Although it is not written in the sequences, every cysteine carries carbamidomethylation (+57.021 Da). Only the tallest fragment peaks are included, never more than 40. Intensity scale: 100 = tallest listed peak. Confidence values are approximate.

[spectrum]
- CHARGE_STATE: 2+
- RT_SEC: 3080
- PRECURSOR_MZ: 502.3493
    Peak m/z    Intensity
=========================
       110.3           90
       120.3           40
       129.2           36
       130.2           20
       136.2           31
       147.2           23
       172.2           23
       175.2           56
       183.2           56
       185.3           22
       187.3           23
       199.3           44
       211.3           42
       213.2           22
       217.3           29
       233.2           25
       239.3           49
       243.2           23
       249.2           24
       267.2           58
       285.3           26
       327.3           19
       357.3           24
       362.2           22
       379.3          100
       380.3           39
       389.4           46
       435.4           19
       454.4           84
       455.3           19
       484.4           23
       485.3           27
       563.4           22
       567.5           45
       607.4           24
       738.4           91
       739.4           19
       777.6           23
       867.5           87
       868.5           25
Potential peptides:
1. LLPILPPLK (secure)
Modifications: none
Formula: C51H90N10O10
Mass error: -0.1 ppm
Bond coverage: 5 of 8
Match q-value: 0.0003
Source protein: Probable Ni/Fe-hydrogenase 2 b-type cytochrome subunit (hybB, P37180)
Position in protein: 372-380
Organism: Escherichia coli
Measured neutral mass: 1002.684 Da
Residues whose order the peaks leave open: P3-I4, P7-L8
Identified fragments:
147.2 → y1 +K
357.3 → y3 +PL
454.4 → y4 +P
567.5 → y5 +L
777.6 → y7 +PI
389.4 → y7^2+
129.2 → y1-H2O
243.2 → y2-NH3
199.3 → a2
455.3 → y4 isotope

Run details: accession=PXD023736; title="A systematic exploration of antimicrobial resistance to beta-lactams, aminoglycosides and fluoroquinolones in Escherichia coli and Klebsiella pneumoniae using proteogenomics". This sample is of Escherichia coli origin. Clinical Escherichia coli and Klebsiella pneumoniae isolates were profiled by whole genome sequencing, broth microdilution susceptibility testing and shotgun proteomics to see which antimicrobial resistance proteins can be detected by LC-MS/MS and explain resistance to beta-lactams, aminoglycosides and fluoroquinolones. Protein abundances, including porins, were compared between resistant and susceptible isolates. Conditions of this sample: material: cell pellet; medium: Mueller-Hinton II broth; time: overnight culture. Enzymatic digestion was performed using trypsin. Instrument: Orbitrap Fusion Lumos (fragmentation by HCD). The fragment scans are low resolution (about ±0.5 m/z).